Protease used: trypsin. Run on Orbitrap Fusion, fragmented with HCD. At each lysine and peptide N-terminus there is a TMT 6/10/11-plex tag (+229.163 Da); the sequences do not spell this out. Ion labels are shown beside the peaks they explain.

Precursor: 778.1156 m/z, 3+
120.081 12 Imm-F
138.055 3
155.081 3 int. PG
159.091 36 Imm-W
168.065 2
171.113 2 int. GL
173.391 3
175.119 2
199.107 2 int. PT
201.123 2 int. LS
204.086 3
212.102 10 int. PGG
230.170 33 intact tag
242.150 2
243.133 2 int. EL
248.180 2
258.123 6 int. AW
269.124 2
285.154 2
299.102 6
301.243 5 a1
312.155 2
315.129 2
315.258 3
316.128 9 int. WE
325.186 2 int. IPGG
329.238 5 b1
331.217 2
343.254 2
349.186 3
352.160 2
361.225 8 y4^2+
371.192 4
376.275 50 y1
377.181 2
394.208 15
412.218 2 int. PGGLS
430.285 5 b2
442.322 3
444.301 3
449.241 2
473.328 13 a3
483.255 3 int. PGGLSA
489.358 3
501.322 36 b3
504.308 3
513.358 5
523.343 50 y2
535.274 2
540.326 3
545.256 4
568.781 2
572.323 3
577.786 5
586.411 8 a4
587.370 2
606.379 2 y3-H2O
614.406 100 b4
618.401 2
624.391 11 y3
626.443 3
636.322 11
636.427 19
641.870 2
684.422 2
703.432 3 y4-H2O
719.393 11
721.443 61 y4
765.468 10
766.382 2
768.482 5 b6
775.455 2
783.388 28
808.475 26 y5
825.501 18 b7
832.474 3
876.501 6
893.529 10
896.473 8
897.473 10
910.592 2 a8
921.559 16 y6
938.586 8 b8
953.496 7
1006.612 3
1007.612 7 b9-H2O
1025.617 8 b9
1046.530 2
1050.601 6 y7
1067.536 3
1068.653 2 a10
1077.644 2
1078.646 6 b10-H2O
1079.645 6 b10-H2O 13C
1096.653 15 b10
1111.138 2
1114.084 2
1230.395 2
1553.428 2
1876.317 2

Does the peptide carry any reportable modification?
Nope.

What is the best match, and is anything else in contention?
VTAIPGGLSAWELSPTFK, near certain